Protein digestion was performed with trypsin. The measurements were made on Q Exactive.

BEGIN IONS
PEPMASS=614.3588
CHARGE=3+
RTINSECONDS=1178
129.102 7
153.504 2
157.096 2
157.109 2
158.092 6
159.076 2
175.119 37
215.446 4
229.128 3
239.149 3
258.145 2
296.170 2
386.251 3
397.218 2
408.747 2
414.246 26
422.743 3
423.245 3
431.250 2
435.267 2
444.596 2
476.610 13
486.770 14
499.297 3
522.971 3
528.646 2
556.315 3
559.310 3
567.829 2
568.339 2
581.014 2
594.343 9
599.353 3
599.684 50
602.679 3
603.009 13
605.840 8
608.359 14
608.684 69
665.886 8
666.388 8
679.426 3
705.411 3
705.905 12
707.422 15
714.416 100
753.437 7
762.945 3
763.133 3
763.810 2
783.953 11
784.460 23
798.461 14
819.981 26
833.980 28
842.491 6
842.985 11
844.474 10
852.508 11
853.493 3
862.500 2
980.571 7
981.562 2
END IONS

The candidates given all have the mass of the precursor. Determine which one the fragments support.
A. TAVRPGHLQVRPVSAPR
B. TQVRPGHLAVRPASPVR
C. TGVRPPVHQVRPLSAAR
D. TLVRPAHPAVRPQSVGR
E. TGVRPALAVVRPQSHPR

Answer: C

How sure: very high, 99%
Peak labels: 129.10 is int GV-CO; 157.10 is int GV; 157.11 is y1-H2O; 158.09 is y1-NH3; 159.08 is b2; 175.12 is y1; 229.13 is y2-NH3; 258.15 is b3; 296.17 is b6-NH3²⁺; 386.25 is a4; 397.22 is b4-NH3; 414.25 is b4; 422.74 is b8²⁺; 435.27 is y8²⁺; 486.77 is b9²⁺; 499.30 is y9²⁺; 528.65 is y14³⁺; 559.31 is y10-NH3²⁺; 567.83 is y10²⁺; 605.84 is b11-NH3²⁺; 608.36 is b6; 608.68 is precursor-NH3³⁺; 665.89 is y12²⁺; 666.39 is y12²⁺ iso1; 679.43 is a7; 705.41 is y13-H2O²⁺; 705.91 is y13-NH3²⁺; 707.42 is b7; 714.42 is y13²⁺; 753.44 is y7-NH3; 762.95 is b14²⁺; 783.95 is y14-NH3²⁺; 798.46 is b15²⁺; 833.98 is b16²⁺; 844.47 is b8; 852.51 is y8-NH3; 980.57 is y9-NH3